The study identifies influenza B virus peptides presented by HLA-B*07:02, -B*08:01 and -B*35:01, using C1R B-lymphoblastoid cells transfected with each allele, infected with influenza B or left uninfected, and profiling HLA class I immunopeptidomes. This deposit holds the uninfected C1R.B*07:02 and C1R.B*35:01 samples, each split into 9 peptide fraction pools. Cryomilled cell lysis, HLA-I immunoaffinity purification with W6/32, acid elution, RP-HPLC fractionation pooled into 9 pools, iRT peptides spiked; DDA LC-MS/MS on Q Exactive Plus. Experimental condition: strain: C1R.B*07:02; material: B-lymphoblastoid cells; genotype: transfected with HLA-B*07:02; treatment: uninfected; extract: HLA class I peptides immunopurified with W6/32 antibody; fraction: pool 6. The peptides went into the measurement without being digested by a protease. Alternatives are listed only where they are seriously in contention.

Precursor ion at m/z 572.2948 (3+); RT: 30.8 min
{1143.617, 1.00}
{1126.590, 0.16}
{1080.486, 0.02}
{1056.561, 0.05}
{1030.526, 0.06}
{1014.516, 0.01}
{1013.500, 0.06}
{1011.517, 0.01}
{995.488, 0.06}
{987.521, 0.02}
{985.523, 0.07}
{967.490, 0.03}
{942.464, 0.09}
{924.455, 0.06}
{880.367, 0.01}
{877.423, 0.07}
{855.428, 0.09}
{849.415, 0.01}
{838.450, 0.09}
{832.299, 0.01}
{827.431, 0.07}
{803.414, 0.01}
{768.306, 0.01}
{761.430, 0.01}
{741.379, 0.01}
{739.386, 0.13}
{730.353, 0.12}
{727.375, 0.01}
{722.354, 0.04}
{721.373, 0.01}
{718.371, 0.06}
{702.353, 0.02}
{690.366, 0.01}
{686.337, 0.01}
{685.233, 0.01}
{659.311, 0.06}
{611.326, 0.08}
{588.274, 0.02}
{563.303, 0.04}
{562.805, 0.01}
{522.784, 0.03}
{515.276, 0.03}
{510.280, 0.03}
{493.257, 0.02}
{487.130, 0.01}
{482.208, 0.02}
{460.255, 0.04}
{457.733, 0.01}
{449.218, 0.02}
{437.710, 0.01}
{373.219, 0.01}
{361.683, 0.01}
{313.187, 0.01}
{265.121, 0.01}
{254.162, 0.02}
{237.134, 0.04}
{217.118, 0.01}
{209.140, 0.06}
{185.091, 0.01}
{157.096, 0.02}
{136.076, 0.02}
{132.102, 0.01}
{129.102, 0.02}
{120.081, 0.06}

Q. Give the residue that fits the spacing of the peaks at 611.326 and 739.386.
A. The observed gap, 128.060, agrees with the residue mass of glutamine (Q), 128.059.

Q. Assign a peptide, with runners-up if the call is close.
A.
1. HVSTYAAFVQTHRPT: almost certain, 99%

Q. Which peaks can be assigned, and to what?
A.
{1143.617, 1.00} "?"
{1126.590, 0.16} "?"
{1080.486, 0.02} "?"
{1056.561, 0.05} "y9"
{1030.526, 0.06} "?"
{1014.516, 0.01} "?"
{1013.500, 0.06} "?"
{1011.517, 0.01} "?"
{995.488, 0.06} "?"
{987.521, 0.02} "?"
{985.523, 0.07} "y8"
{967.490, 0.03} "?"
{942.464, 0.09} "?"
{924.455, 0.06} "?"
{880.367, 0.01} "?"
{877.423, 0.07} "b8"
{855.428, 0.09} "?"
{849.415, 0.01} "?"
{838.450, 0.09} "y7"
{832.299, 0.01} "?"
{827.431, 0.07} "?"
{803.414, 0.01} "?"
{768.306, 0.01} "?"
{761.430, 0.01} "?"
{741.379, 0.01} "?"
{739.386, 0.13} "y6"
{730.353, 0.12} "b7"
{727.375, 0.01} "?"
{722.354, 0.04} "y6-NH3"
{721.373, 0.01} "y6-H2O"
{718.371, 0.06} "?"
{702.353, 0.02} "a7"
{690.366, 0.01} "?"
{686.337, 0.01} "?"
{685.233, 0.01} "?"
{659.311, 0.06} "b6"
{611.326, 0.08} "y5"
{588.274, 0.02} "b5"
{563.303, 0.04} "?"
{562.805, 0.01} "?"
{522.784, 0.03} "?"
{515.276, 0.03} "?"
{510.280, 0.03} "y4"
{493.257, 0.02} "y8^2"
{487.130, 0.01} "?"
{482.208, 0.02} "?"
{460.255, 0.04} "?"
{457.733, 0.01} "?"
{449.218, 0.02} "?"
{437.710, 0.01} "?"
{373.219, 0.01} "y3"
{361.683, 0.01} "y6-NH3^2"
{313.187, 0.01} "?"
{265.121, 0.01} "?"
{254.162, 0.02} "?"
{237.134, 0.04} "b2"
{217.118, 0.01} "y2"
{209.140, 0.06} "a2"
{185.091, 0.01} "?"
{157.096, 0.02} "?"
{136.076, 0.02} "immonium Y"
{132.102, 0.01} "?"
{129.102, 0.02} "?"
{120.081, 0.06} "immonium F"

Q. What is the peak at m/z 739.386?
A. Ion y6 is the peak at m/z 739.386: the last 6 residues (QTHRPT), charge 1+.

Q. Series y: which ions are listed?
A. y2, y3, y4, y5, y6, y7, y8 and y9.

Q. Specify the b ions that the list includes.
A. b2, b5, b6, b7 and b8.